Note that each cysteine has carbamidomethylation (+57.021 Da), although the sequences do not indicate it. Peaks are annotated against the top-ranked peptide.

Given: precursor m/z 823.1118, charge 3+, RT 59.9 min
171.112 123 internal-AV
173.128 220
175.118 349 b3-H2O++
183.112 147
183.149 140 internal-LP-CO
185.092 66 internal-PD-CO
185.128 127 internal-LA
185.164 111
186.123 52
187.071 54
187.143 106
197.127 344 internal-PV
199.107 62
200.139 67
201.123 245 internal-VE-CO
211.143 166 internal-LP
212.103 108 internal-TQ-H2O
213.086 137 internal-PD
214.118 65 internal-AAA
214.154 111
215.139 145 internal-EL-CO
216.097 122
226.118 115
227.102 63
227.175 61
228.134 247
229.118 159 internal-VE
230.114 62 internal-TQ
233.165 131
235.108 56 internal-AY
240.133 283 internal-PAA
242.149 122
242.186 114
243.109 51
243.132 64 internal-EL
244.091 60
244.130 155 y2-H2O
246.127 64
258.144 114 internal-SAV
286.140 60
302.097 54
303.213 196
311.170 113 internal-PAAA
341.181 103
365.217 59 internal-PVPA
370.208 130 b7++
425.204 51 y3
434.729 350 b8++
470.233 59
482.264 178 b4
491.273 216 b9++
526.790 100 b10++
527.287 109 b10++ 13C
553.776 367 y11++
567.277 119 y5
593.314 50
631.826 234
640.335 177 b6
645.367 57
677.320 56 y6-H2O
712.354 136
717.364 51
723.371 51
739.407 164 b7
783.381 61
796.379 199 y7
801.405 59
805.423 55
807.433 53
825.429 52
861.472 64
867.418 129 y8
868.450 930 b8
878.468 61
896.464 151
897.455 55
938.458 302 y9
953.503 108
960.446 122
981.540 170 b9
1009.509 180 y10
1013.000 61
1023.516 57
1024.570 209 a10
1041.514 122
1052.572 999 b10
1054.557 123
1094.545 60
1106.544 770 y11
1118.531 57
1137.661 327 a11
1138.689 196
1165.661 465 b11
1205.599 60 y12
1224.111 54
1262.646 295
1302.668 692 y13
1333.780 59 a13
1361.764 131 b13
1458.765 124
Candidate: RLPDSAVELAIPVPAAATQAAYDK (0.99)
Mods: none
Elemental formula: C110H179N29O35
Precursor mass error: +0.7 ppm
Backbone bonds with an ion: 15 of 23
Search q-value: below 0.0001
Taxon: Phaeodactylum tricornutum
Measured neutral mass: 2466.314 Da

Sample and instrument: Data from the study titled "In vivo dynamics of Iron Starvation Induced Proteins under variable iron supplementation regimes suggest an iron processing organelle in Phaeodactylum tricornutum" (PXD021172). The biological source of the sample is Phaeodactylum tricornutum. Recorded for this sample: material: cells. Protease for the digest: trypsin. Tandem mass spectra were obtained on Q Exactive Plus.